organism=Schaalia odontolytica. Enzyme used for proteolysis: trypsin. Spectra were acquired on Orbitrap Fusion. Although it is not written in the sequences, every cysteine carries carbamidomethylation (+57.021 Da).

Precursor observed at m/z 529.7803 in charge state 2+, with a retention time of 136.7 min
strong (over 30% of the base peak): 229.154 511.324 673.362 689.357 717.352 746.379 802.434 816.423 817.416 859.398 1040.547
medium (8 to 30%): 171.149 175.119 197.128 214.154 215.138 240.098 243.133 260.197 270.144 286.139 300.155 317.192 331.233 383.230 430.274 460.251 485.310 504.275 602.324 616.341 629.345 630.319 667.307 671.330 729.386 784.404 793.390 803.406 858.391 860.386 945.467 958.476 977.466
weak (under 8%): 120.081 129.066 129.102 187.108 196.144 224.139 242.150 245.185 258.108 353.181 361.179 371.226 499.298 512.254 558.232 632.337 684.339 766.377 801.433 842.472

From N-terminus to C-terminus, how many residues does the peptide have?
The peptide has 11 residues.

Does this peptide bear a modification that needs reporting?
No.

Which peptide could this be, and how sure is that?
  QLAGSGDIAAR | 90%

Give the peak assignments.
y1 = 175.119, a2 = 214.154, b2-H2O = 224.139, b2 = 242.150, int(GDI) = 286.139, int(DIA) = 300.155, y3 = 317.192, b4-NH3 = 353.181, y4 = 430.274, y6 = 602.324, y7 = 689.357, y8 = 746.379, y9 = 817.416

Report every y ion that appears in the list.
y1, y3, y4, y6, y7, y8 and y9.

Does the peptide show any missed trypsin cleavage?
No site was missed.